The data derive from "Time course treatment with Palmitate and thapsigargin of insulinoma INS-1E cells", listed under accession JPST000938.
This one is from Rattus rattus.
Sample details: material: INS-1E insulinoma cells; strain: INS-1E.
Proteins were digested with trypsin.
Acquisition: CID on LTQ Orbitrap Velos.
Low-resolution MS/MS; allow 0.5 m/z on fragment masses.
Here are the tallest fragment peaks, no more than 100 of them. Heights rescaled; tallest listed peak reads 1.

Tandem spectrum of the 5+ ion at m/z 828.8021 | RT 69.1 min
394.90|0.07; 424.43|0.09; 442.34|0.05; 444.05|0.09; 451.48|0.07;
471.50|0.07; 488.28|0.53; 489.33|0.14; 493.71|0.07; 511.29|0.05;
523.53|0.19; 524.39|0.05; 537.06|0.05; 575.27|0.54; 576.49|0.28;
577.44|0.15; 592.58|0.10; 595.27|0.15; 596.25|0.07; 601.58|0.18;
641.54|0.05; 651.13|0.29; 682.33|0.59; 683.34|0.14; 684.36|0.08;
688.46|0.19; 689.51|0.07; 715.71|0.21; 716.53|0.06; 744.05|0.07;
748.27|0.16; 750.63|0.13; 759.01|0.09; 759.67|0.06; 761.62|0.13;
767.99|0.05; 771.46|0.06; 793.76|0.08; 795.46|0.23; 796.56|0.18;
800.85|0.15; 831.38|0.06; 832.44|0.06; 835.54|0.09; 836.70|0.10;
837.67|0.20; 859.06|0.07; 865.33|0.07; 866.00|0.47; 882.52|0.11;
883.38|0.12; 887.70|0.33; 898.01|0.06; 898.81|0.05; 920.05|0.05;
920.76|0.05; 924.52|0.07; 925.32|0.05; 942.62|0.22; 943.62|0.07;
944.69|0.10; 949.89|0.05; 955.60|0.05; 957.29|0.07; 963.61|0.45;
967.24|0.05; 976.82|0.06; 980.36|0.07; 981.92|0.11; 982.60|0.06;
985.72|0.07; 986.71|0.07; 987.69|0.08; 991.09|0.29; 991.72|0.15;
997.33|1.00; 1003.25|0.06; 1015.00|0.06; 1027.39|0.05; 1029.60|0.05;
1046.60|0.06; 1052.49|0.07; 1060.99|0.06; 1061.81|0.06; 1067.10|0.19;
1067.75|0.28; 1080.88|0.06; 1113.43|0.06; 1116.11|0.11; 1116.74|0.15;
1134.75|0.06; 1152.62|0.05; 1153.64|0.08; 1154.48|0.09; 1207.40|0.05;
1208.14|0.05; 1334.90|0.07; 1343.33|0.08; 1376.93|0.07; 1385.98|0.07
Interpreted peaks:
y4	595.27
y5	682.33
y6	795.46
y7	942.62
y9	1152.62
b1	442.34
b3	641.54
b5	887.70
b6	986.71
b8(2+)	601.58
b9(2+)	651.13
b10(2+)	715.71
b11(2+)	759.01
b15(2+)	991.09
b16(2+)	1207.40
b20(3+)	963.61
b23(3+)	1067.10
y7-18	924.52
b4-17	771.46
y16(2+) or b24(3+)	1116.11
y4+i	596.25
y5+i	683.34
y7-18+i	925.32
y7+i	943.62
Putative peptide: [iTRAQ8plex]-HAQFVVSQVESYDDAK[iTRAQ8plex]DDDETPIFLSP[Oxidation]C[Carbamidomethyl]M[Oxidation]R
Probability: 75%
Observed mass: 4138.974 Da